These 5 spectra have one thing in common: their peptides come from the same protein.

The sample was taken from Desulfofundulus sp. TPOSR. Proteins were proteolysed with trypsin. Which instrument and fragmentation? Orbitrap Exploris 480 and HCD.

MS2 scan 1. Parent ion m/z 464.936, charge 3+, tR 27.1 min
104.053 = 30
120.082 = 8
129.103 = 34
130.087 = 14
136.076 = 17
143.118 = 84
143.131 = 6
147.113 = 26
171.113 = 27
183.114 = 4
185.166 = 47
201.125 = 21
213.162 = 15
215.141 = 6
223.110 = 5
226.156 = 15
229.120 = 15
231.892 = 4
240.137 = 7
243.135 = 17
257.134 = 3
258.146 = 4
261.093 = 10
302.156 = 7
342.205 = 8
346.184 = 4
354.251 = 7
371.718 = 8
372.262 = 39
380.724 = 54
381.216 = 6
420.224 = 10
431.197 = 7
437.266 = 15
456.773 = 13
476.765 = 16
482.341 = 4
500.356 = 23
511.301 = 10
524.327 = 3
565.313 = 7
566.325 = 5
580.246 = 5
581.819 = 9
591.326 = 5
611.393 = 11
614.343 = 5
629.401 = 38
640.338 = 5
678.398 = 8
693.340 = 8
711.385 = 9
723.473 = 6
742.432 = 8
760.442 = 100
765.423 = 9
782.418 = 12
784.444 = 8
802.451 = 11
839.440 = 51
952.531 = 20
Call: VLEVIGAAEHNLK, almost certain
Peaks accounted for: 129.103 is y1-H2O, 130.087 is y1-NH3, 147.113 is y1, 185.166 is a2, 213.162 is b2, 342.205 is b3, 420.224 is y8^2, 476.765 is y9^2, 511.301 is y4, 581.819 is y11-H2O^2, 640.338 is y5, 711.385 is y6, 782.418 is y7, 839.440 is y8, 952.531 is y9

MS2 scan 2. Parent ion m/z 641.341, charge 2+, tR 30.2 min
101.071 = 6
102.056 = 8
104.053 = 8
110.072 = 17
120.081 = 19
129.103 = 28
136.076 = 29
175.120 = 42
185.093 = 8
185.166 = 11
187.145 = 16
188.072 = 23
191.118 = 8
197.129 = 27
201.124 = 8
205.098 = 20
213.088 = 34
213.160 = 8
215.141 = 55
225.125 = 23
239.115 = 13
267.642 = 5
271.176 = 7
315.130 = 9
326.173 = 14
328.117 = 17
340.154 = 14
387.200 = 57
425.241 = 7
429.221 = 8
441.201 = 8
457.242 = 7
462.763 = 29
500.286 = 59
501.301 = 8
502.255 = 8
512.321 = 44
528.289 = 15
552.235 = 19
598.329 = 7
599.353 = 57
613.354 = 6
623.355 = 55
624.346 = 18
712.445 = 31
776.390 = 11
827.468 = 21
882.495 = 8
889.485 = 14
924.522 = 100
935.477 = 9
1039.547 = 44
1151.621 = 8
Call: EIDPDLVIPDR, almost certain
Peaks accounted for: 102.056 is a1, 175.120 is y1, 185.093 is int. DP-CO, 185.166 is int. LV-CO, 213.088 is int. DP, 213.160 is int. LV, 215.141 is a2, 225.125 is b2-H2O, 326.173 is int. IDP, 328.117 is int. DPD, 340.154 is b3-H2O, 387.200 is y3, 425.241 is int. PDLV, 441.201 is int. IDPD, 462.763 is y8^2, 500.286 is y4, 552.235 is b5-H2O, 599.353 is y5, 712.445 is y6, 827.468 is y7, 924.522 is y8, 1039.547 is y9

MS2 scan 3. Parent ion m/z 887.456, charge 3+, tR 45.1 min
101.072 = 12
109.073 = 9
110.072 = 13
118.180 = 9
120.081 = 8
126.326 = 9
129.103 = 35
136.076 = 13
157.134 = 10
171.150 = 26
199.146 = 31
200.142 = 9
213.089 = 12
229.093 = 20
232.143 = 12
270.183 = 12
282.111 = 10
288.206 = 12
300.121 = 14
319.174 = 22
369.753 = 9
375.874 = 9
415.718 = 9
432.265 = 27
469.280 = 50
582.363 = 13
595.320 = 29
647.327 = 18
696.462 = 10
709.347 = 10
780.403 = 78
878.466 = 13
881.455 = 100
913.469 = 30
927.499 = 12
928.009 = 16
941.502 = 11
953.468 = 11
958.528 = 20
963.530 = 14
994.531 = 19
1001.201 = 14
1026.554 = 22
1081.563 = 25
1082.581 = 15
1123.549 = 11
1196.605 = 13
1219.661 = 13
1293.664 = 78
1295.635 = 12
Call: VVAQGTLEDILNNPDSITGQYLSGR, almost certain
Peaks accounted for: 101.072 is immonium Q, 136.076 is immonium Y, 171.150 is a2, 199.146 is b2, 213.089 is int. PD, 229.093 is int. NN, 232.143 is y2, 270.183 is b3, 282.111 is int. PDS-H2O, 300.121 is int. PDS, 319.174 is y3, 432.265 is y4, 595.320 is y5, 647.327 is y12^2, 780.403 is y7, 881.455 is y8, 913.469 is b9, 994.531 is y9, 1026.554 is b10, 1081.563 is y10, 1123.549 is y21-NH3^2, 1196.605 is y11, 1293.664 is y12

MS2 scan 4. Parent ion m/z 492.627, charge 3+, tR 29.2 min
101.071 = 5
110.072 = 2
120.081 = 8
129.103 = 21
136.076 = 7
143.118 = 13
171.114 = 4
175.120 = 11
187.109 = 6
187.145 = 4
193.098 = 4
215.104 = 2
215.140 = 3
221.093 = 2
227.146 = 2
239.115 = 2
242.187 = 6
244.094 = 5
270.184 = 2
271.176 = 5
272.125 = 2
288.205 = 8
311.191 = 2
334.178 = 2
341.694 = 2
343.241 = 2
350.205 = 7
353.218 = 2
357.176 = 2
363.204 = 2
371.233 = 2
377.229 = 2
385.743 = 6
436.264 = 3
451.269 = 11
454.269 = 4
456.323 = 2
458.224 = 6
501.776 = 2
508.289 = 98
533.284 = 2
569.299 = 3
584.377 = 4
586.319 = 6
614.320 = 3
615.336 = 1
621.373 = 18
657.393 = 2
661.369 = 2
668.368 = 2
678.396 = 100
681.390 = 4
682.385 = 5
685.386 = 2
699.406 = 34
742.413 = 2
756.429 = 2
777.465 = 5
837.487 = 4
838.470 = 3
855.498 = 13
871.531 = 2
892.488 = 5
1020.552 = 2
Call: LKTLQDVGLGYIR, almost certain
Peaks accounted for: 101.071 is immonium Q, 136.076 is immonium Y, 143.118 is int. GL-CO, 171.114 is int. GL, 175.120 is y1, 187.109 is int. DV-CO, 187.145 is int. TL-CO, 193.098 is int. GY-CO, 215.104 is int. DV, 215.140 is int. TL, 221.093 is int. GY, 242.187 is b2, 244.094 is int. QD, 270.184 is int. VGL, 271.176 is y2-NH3, 272.125 is int. DVG, 288.205 is y2, 311.191 is y5^2, 334.178 is int. LGY, 341.694 is b6-NH3^2, 350.205 is b6^2, 357.176 is int. LQD, 451.269 is y3, 456.323 is b4, 458.224 is int. TLQD, 501.776 is y9-H2O^2, 508.289 is y4, 584.377 is b5, 586.319 is b11-NH3^2, 621.373 is y5, 661.369 is y6-NH3, 678.396 is y6, 681.390 is b6-H2O, 682.385 is b6-NH3, 699.406 is b6, 777.465 is y7, 837.487 is b8-H2O, 838.470 is b8-NH3, 855.498 is b8, 892.488 is y8, 1020.552 is y9

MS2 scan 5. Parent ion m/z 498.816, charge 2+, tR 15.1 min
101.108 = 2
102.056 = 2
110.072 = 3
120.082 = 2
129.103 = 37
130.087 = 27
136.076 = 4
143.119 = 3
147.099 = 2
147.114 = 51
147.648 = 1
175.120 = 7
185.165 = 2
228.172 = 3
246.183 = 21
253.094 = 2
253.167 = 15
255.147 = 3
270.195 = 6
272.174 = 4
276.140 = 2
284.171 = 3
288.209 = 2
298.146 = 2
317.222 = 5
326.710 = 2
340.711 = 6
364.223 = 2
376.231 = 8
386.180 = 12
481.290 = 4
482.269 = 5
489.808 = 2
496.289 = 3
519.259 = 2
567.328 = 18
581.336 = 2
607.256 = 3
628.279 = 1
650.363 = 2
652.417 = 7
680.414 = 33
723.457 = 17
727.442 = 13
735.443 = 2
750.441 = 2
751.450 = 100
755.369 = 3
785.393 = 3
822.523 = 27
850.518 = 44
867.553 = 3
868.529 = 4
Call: LRPEALAVK, almost certain
Peaks accounted for: 101.108 is immonium K, 102.056 is immonium E, 129.103 is y1-H2O, 130.087 is y1-NH3, 147.114 is y1, 228.172 is y2-H2O, 246.183 is y2, 253.167 is b2-NH3, 270.195 is b2, 284.171 is b5^2, 317.222 is y3, 340.711 is b6^2, 364.223 is y7^2, 376.231 is b7^2, 489.808 is precursor-H2O^2, 496.289 is b4, 567.328 is b5, 581.336 is int. PEALAV, 652.417 is a6, 680.414 is b6, 723.457 is a7, 727.442 is y7, 751.450 is b7, 822.523 is a8, 850.518 is b8

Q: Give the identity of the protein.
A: UvrABC system protein A (uvrA, A0A1M6C3E3, Desulfofundulus thermosubterraneus).

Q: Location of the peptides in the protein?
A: EIDPDLVIPDR (286-296), LRPEALAVK (411-419), VVAQGTLEDILNNPDSITGQYLSGR (568-592), VLEVIGAAEHNLK (608-620), LKTLQDVGLGYIR (805-817).

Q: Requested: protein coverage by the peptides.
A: 7%, that is 71 of 965 residues.